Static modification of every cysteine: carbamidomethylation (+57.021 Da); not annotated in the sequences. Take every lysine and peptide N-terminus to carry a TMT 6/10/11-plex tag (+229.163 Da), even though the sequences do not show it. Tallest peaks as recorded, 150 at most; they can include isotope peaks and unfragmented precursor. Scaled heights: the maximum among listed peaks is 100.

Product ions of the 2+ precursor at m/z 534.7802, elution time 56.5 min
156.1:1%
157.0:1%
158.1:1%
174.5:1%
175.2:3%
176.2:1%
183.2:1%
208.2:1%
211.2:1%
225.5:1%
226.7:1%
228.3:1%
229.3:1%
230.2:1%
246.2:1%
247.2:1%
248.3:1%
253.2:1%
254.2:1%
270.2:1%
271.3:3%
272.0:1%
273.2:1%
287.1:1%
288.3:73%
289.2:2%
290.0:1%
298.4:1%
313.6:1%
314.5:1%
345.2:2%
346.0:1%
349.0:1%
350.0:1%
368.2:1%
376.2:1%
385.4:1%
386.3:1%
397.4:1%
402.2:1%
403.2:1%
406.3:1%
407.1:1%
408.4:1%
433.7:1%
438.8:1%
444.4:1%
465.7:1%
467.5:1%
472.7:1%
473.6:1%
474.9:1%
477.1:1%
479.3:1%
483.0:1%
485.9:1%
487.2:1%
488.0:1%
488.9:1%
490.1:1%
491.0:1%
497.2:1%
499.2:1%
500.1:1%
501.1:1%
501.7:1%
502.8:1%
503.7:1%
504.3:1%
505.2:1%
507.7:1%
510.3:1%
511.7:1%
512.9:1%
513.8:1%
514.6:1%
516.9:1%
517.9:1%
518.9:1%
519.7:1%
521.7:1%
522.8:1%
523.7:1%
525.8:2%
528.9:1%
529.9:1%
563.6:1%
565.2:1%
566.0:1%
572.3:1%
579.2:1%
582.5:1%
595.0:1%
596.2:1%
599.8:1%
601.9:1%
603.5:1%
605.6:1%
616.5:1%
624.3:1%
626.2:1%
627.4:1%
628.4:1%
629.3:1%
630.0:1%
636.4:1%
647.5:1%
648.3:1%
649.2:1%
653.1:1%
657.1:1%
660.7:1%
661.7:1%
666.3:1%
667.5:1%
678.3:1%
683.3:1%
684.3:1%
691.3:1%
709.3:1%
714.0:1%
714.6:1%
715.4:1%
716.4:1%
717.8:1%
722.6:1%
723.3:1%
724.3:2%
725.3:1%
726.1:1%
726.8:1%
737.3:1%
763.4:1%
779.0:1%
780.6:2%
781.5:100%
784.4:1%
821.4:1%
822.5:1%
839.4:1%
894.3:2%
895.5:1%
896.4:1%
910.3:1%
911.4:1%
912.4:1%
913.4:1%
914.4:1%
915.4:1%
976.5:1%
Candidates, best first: {"DGYTDLR": 0.95}
Modified residues: only the fixed ones
Molecular formula: C43[13C]4H74N11[15N]O16
Precursor error: +0.8 ppm
From protein: Actin-binding protein F (PAPYR_115, A0ABQ8UXR4)
Position in protein: 2370-2376
Taxon: Paratrimastix pyriformis
Peak annotations:
y1	175.2
y2	288.3
y6	724.3
b1	345.2
b5	781.5
y2-NH3	271.3
precursor-H2O++	525.8
y6 iso1	725.3

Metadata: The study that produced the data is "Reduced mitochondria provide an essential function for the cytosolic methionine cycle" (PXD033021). Sample organism: Paratrimastix pyriformis. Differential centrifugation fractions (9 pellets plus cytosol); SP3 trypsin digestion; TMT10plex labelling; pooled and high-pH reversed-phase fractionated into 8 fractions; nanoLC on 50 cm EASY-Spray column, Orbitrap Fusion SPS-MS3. The sample: material: cells; tmt channels: differential centrifugation subcellular fractions (LOPIT). The proteins had been digested by trypsin. Spectra were acquired by CID fragmentation; the instrument was Orbitrap Fusion. Fragment tolerance: 0.5 m/z.